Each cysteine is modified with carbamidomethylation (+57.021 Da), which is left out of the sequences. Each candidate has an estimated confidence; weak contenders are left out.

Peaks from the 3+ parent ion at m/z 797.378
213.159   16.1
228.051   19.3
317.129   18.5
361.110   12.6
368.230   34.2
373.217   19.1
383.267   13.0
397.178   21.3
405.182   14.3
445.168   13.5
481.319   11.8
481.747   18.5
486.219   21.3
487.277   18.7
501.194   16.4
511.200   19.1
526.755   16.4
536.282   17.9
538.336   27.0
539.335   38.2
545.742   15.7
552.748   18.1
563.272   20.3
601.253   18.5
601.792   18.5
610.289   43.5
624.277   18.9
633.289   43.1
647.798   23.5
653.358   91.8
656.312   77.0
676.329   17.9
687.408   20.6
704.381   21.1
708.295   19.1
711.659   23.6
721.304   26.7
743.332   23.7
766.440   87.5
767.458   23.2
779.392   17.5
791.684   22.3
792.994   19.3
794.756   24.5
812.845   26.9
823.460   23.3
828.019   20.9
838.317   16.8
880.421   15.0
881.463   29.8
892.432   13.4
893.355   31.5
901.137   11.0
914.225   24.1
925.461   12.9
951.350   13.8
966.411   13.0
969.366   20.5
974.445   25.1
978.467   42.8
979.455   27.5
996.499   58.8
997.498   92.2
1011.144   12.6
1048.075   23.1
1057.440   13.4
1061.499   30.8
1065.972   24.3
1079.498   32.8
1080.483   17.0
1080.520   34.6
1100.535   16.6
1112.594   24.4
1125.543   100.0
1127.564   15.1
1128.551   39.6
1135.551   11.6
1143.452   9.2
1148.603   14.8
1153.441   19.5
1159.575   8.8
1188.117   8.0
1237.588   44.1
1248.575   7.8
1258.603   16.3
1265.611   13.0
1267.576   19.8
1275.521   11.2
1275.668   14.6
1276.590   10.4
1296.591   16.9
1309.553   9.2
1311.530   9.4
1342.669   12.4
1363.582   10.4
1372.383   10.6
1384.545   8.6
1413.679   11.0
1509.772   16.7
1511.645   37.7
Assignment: LKPESMYETWEDDLDGIHIV
Match confidence: 0.99
Modifications: none | Monoisotopic mass: 2389.1148 Da | Explained intensity: 35% | Backbone bonds with an ion: 11 of 19 | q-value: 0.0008 | Taxon: Mus musculus | Precursor neutral mass: 2389.112 Da | Cleavage: one end was not made by the enzyme | Order taken from the database: L1-E8, I19-V20
Assignments: 213.159 -> y2-H2O+; 368.230 -> y3+; 481.319 -> y4+; 538.336 -> y5+; 563.272 -> y10++; 633.289 -> b10++; 653.358 -> y6+; 656.312 -> y11++; 766.440 -> y7+; 812.845 -> b13++; 881.463 -> y8+; 978.467 -> b8+; 996.499 -> y9+; 1061.499 -> b9-H2O+; 1065.972 -> y18-H2O++; 1079.498 -> b9+; 1080.483 -> b18++; 1125.543 -> y10+; 1237.588 -> a10+; 1248.575 -> b10-NH3+; 1265.611 -> b10+

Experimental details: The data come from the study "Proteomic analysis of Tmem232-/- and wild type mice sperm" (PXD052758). The sample originates from Mus musculus. Sample details: material: sperm from caudal epididymis; time: 8 weeks old; multiplexed genotypes: Tmem232 knockout and wild type. Proteolytic enzyme: trypsin. The instrument was timsTOF Pro. The software merged each recognised isotope cluster into one peak at charge 1.